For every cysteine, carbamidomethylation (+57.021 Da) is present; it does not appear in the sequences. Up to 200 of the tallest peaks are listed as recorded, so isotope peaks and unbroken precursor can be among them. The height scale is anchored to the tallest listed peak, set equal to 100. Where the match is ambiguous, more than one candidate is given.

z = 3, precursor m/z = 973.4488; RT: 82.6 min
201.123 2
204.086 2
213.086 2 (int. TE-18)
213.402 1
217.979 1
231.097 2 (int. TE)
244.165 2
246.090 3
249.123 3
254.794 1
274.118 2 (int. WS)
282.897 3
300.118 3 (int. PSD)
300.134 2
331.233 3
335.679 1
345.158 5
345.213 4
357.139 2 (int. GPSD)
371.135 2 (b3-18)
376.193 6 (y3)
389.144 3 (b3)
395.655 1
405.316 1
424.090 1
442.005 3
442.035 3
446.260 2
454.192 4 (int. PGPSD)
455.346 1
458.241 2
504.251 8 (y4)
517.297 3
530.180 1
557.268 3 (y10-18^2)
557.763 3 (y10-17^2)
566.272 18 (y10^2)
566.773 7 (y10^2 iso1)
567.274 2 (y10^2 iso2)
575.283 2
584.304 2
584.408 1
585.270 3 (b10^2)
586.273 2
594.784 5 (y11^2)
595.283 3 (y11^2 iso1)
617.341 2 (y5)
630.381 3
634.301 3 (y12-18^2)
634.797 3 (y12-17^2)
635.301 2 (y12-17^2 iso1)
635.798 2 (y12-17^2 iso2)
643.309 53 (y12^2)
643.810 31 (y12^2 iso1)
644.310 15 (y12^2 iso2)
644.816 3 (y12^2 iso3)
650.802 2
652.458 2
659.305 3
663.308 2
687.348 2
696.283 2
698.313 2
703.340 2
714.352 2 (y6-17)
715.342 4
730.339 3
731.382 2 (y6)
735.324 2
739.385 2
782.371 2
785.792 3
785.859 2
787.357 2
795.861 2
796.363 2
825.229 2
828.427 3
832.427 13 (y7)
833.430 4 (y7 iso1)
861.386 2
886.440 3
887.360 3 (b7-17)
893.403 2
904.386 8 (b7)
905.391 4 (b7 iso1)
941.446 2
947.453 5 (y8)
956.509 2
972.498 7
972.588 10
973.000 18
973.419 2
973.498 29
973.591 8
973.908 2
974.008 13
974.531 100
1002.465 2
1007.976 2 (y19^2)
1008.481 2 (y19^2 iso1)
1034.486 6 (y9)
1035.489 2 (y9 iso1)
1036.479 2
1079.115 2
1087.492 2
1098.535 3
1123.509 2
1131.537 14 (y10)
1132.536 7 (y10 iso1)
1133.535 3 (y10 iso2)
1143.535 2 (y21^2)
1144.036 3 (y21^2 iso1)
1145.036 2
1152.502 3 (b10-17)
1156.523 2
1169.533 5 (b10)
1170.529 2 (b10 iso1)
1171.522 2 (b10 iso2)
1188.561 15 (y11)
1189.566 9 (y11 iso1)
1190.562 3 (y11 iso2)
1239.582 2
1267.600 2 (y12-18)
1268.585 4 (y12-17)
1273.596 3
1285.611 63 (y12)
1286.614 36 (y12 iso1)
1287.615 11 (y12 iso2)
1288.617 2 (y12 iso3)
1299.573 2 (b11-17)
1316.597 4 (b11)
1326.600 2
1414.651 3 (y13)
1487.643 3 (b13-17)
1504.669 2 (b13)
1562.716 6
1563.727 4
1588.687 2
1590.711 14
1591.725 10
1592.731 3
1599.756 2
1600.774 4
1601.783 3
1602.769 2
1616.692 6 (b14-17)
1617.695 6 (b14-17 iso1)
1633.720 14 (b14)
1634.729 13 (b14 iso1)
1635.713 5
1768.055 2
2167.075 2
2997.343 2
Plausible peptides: {"SDWSR(+0.98)DRPPAFSTEPGPSDTNLQSNR": "75%", "SDWSRDR(+0.98)PPAFSTEPGPSDTNLQSNR": "10%"}
Organism: Sparus aurata
Observed mass: 2917.325 Da

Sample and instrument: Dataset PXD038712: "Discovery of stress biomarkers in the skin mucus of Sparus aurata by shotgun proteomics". Source organism: Sparus aurata. The sample: material: skin mucus; treatment: hypoxia. Protease for the digest: trypsin. Instrument = Q Exactive.